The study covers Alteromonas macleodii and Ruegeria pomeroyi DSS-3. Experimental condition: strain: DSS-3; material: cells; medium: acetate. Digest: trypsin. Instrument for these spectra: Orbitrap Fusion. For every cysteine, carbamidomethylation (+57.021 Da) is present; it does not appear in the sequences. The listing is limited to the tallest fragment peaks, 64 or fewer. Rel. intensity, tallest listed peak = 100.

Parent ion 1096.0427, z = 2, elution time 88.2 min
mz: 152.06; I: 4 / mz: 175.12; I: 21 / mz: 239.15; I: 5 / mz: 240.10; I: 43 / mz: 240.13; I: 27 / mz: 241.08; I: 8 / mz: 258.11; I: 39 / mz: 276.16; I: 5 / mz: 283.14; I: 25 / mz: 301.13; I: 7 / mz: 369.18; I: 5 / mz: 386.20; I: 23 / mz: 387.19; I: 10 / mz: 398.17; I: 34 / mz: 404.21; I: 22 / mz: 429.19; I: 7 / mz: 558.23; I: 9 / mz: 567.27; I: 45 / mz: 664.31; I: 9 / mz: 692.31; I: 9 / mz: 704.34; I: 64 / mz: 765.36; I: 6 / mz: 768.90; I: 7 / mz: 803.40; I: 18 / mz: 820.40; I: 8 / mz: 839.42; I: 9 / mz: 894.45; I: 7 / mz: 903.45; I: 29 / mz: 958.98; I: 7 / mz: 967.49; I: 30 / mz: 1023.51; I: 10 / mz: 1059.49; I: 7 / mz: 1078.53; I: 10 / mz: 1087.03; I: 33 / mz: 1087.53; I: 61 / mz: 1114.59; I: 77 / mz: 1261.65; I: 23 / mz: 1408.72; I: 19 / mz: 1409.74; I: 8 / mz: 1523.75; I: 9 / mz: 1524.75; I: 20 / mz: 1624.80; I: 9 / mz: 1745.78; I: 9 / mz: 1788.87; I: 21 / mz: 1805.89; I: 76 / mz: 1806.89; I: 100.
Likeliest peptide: EQKPGQDFFPLTVHYQEK
Confidence in the match: high
PTMs: none; Chemical formula: C101H147N25O30; Calculated mass: 2190.0746 Da; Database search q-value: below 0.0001; Species: Ruegeria pomeroyi; Observed mass: 2190.071 Da; Order taken from the database: E1-Q2, P4-Q6, P10-T12, E17-K18
Interpreted peaks:
ion	m/z
b2-H2O+	240.10
b2-NH3+	241.08
b2+	258.11
y2+	276.16
internal-PGQ	283.14
internal-HY	301.13
b3-NH3+	369.18
b3+	386.20
y3-NH3+	387.19
internal-PGQD	398.17
y3+	404.21
internal-HYQ	429.19
internal-HYQE	558.23
y4+	567.27
y5+	704.34
b7-H2O+	765.36
y6+	803.40
b15++	894.45
y15++	903.45
y16-NH3++	958.98
y16++	967.49
b9-H2O+	1059.49
precursor-H2O++	1087.03
precursor-NH3++	1087.53
y9+	1114.59
y10+	1261.65
y11+	1408.72
y12+	1523.75
b14+	1624.80
y15-NH3+	1788.87
y15+	1805.89
y15+ isotope	1806.89